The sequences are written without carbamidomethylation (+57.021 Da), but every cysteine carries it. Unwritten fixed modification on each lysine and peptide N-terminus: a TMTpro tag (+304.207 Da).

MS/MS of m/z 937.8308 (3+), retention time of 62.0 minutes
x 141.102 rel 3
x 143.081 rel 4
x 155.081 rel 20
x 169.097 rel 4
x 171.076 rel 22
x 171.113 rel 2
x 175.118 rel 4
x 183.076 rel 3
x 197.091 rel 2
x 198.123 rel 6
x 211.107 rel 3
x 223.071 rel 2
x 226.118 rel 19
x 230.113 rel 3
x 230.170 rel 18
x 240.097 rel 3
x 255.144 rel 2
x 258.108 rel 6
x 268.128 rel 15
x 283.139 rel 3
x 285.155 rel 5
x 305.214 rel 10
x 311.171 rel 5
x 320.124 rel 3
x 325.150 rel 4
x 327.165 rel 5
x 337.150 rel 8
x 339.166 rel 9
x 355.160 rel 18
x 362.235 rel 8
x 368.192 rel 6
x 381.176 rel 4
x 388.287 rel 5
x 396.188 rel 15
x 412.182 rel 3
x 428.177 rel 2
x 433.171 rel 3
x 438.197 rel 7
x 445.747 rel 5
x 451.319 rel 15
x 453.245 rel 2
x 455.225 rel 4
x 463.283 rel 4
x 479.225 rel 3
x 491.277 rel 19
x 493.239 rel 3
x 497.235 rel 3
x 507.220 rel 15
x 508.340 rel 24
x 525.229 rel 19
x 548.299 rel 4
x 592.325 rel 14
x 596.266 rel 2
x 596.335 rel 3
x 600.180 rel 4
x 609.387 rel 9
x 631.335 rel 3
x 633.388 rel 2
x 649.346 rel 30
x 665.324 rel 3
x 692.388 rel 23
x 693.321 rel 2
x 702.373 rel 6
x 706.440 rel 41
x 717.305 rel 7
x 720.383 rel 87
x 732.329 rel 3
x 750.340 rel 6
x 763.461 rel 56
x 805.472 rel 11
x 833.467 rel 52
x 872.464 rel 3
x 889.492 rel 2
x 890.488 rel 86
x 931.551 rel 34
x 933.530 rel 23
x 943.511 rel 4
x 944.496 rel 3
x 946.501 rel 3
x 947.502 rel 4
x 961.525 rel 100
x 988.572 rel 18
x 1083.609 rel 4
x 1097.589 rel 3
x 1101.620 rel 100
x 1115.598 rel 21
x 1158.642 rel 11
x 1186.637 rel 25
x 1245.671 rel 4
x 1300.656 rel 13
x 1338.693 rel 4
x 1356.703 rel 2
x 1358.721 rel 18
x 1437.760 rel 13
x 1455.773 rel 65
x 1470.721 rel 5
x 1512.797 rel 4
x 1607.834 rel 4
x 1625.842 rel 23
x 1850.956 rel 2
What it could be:
* GETGALGAPGAP(ox)GPP(ox)GSP(ox)GPAGPTGK (0.90)
Modified residues: oxidation on P12, oxidation on P15 and oxidation on P18 | Mass error: +0.4 ppm | Explained intensity: 87% | Protein's organism: Mus musculus
Ions assigned: 451.319 -> y1, 508.340 -> y2, 609.387 -> y3, 706.440 -> y4, 763.461 -> y5, 931.551 -> y7, 988.572 -> y8, 1101.620 -> y9, 1245.671 -> y11, 1358.721 -> y12, 1455.773 -> y13, 1512.797 -> y14, 1625.842 -> y15, 1850.956 -> y18, 362.235 -> b1, 491.277 -> b2, 592.325 -> b3, 649.346 -> b4, 720.383 -> b5, 833.467 -> b6, 890.488 -> b7, 961.525 -> b8, 1115.598 -> b10, 1186.637 -> b11, 1356.703 -> b13, 1083.609 -> y9-H2O, 1437.760 -> y13-H2O, 1607.834 -> y15-H2O, 631.335 -> b4-H2O, 702.373 -> b5-H2O, 943.511 -> b8-H2O, 1097.589 -> b10-H2O, 1338.693 -> b13-H2O, 463.283 -> a2, 692.388 -> a5, 805.472 -> a6, 933.530 -> a8, 1158.642 -> a11, 141.102 -> internal AP-CO, 143.081 -> internal P(ox)G-CO, 155.081 -> internal PG, 169.097 -> internal AP, 171.076 -> internal P(ox)G, 171.113 -> internal LG, 211.107 -> internal PP(ox), 226.118 -> internal GAP, 230.113 -> internal TGA, 240.097 -> internal P(ox)GS-H2O, 258.108 -> internal P(ox)GS, 268.128 -> internal P(ox)GP, 283.139 -> internal GAPG, 325.150 -> internal GPP(ox)G, 327.165 -> internal AGPT, 339.166 -> internal PGAP(ox), 355.160 -> internal PP(ox)GS, 381.176 -> internal P(ox)GPP(ox), 396.188 -> internal PGAP(ox)G, 428.177 -> internal P(ox)GSP(ox)G, 438.197 -> internal P(ox)GPP(ox)G, 493.239 -> internal PGAP(ox)GP, 525.229 -> internal P(ox)GPP(ox)GS, 305.214 -> intact tag

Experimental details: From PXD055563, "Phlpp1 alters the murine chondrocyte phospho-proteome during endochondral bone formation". The material is from Mus musculus. Sample details: material: chondrocytes; extract: total protein (unenriched); fraction: 01. Enzyme: trypsin. Data acquired on Orbitrap Fusion Lumos.